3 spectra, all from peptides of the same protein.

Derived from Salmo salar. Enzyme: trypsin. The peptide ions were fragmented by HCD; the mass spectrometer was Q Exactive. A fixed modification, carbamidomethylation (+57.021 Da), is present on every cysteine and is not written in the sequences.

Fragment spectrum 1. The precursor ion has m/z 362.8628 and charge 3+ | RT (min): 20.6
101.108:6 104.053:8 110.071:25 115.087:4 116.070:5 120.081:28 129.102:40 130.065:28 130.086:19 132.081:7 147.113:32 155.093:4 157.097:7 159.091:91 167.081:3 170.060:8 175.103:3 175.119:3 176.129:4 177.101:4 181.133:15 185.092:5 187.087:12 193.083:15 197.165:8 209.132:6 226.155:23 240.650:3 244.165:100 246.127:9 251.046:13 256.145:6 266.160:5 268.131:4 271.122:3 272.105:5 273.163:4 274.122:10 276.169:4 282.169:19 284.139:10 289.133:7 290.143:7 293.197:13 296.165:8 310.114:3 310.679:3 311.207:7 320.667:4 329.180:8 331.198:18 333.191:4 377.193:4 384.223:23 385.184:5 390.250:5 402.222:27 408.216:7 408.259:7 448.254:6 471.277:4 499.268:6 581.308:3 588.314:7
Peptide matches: {"KCLPWASPK": "almost certain, 99%"}
Ions assigned:
- 147.113: y1 +K
- 244.165: y2 +P
- 331.198: y3 +S
- 588.314: y5 +WA
- 289.133: b2 +KC
- 499.268: b4 +LP
- 129.102: y1-18
- 130.086: y1-17
- 226.155: y2-18
- 157.097: y3-18^2
- 384.223: y4-18
- 271.122: b2-18
- 272.105: b2-17
- 101.108: a1
- 471.277: a4
- 167.081: internal SP-18
- 185.092: internal SP
- 246.127: internal CL-28
- 256.145: internal PW-28
- 274.122: internal CL
- 284.139: internal PW
- 159.091: Imm-W

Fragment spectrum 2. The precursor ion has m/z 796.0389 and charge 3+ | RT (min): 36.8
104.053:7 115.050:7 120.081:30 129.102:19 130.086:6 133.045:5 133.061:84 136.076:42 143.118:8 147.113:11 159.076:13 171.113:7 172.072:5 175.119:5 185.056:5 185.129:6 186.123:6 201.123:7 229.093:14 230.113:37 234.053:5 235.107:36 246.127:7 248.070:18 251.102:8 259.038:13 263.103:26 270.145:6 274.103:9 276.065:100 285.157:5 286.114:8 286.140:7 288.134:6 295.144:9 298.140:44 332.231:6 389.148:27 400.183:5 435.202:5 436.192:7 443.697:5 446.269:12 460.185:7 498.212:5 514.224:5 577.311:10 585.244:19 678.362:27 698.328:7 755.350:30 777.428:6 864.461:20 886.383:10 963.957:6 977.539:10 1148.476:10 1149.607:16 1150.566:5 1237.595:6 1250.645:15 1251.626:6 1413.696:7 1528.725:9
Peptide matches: {"DCLANNGLDYTGDLSVTMNGKK": "almost certain, 99%"}
Ions assigned:
- 147.113: y1 +K
- 332.231: y3 +GK
- 446.269: y4 +N
- 577.311: y5 +M
- 678.362: y6 +T
- 777.428: y7 +V
- 864.461: y8 +S
- 977.539: y9 +L
- 1149.607: y11 +GD
- 1250.645: y12 +T
- 1413.696: y13 +Y
- 1528.725: y14 +D
- 963.957: y18^2
- 276.065: b2 +DC
- 389.148: b3 +L
- 460.185: b4 +A
- 129.102: y1-18
- 130.086: y1-17
- 248.070: a2
- 274.103: internal TGD
- 285.157: internal NGL
- 286.114: internal NNG
- 286.140: internal GLD
- 400.183: internal NGLD
- 104.053: Imm-M
- 133.045: Imm-C(cam)
- 136.076: Imm-Y

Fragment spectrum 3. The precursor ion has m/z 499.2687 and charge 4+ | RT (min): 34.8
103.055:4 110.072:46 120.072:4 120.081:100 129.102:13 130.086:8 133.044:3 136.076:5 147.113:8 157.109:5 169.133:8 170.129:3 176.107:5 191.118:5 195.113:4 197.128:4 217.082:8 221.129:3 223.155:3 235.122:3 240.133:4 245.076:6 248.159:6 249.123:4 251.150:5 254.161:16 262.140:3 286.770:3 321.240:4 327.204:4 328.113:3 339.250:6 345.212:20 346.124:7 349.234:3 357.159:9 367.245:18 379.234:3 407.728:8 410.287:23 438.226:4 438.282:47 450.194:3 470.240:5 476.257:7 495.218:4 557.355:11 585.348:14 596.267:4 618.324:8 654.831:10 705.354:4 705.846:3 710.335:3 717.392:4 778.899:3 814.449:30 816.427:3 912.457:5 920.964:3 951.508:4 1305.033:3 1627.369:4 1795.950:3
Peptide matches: {"RPIAFTDEIHPVCLPTK": "almost certain, 99%"}
Ions assigned:
- 147.113: y1 +K
- 248.159: y2 +T
- 345.212: y3 +P
- 618.324: y5 +CL
- 717.392: y6 +V
- 814.449: y7 +P
- 407.728: y7^2
- 951.508: y8 +H
- 476.257: y8^2
- 654.831: y11^2 +DEI
- 705.354: y12^2 +T
- 778.899: y13^2 +F
- 254.161: b2 +RP
- 367.245: b3 +I
- 438.282: b4 +A
- 585.348: b5 +F
- 129.102: y1-18
- 130.086: y1-17
- 327.204: y3-18
- 349.234: b3-18
- 912.457: b8-18
- 816.427: b14-18^2
- 339.250: a3
- 410.287: a4
- 557.355: a5
- 169.133: internal PV-28
- 197.128: internal PV
- 217.082: internal TD
- 221.129: internal FT-28
- 223.155: internal IH-28
- 245.076: internal DE
- 249.123: internal FT
- 251.150: internal IH
- 328.113: internal TDE-18
- 346.124: internal TDE
- 357.159: internal PVC
- 470.240: internal PVCL
- 495.218: internal DEIH
- 110.072: Imm-H
- 120.081: Imm-F
- 133.044: Imm-C(cam)

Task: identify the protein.
Prothrombin (LOC106561958, A0A1S3KUC3).

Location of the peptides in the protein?
DCLANNGLDYTGDLSVTMNGKK (214-235), KCLPWASPK (235-243), RPIAFTDEIHPVCLPTK (467-483).

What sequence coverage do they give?
47 of 622 amino acid residues (8%).